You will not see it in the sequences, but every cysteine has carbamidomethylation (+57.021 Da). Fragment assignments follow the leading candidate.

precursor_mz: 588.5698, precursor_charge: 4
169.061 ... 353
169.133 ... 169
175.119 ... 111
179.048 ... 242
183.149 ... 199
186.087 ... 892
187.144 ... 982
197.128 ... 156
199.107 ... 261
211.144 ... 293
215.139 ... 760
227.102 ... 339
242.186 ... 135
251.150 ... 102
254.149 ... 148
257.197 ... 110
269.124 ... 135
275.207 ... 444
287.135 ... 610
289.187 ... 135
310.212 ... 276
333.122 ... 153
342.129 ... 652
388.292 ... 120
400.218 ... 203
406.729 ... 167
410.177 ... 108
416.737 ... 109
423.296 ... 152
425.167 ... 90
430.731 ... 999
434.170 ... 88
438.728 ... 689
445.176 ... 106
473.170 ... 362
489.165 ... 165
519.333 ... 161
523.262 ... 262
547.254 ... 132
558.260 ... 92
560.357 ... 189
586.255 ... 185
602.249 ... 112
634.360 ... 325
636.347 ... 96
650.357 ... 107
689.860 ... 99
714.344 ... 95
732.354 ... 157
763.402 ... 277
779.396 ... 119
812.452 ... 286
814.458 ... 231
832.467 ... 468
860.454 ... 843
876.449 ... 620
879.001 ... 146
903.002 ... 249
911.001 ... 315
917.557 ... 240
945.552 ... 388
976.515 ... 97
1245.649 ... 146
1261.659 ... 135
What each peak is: 275.207 -> y2; 388.292 -> y3; 519.333 -> y4; 634.360 -> y5; 763.402 -> y6; 860.454 -> y7; 430.731 -> y7 2+; 1245.649 -> y12; 903.002 -> y17 2+; 976.515 -> y18 2+; 215.139 -> b2; 400.218 -> b4; 547.254 -> b5; 689.860 -> b14 2+; 257.197 -> y2-H2O; 197.128 -> b2-H2O; 254.149 -> b3-H2O; 187.144 -> a2; 269.124 -> int(TGQ-H2O); 287.135 -> int(TGQ); 310.212 -> int(PLV); 333.122 -> int(GQM(+15.99)); 342.129 -> int(PED); 423.296 -> int(PLVL); 434.170 -> int(TGQM(+15.99)); 473.170 -> int(PEDM); 560.357 -> int(PLVLH); 586.255 -> int(PEDMI); 714.344 -> int(PEDMIK)
What it could be: {"LTGQM(+15.99)PLVLHGGTGIPEDMIKK": "almost certain"}
Formula: C103H175N27O31S2
Theoretical neutral mass: 2350.2389 Da
Error: +4.8 ppm
Bond coverage: 11 of 21
Protein: Fructose-1,6-bisphosphate aldolase, class II (fba, C7G5D8)
Protein positions: 198-219
Taxon: Roseburia intestinalis
Observed mass: 2350.250 Da
Order not fixed by the main ion series: L1-T2, G3-Q4, P6-H10, G11-G14

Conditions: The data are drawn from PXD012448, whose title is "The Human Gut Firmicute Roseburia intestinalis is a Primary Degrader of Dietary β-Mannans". Sample from Roseburia intestinalis L1-82. Sample details: strain: L1-82; genome: PRJNA30005; medium: YCFA with 0.5% glucose; time: mid-exponential phase. Digestion was done with trypsin. The peptide ions were fragmented by HCD; the mass spectrometer was Q Exactive.